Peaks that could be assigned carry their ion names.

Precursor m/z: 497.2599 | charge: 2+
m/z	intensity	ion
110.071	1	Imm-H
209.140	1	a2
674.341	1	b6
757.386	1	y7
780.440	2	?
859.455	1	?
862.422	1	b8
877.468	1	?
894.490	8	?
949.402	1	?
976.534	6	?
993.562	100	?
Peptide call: HVDHGKSTL (90%)
Modified residues: none | Molecular formula: C42H68N14O14 | Precursor error: +1.3 ppm | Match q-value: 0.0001

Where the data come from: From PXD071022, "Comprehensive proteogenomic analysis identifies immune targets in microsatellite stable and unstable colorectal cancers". Sample species: Homo sapiens. Digestion protocol: none (no protease). Data were collected on Orbitrap Ascend.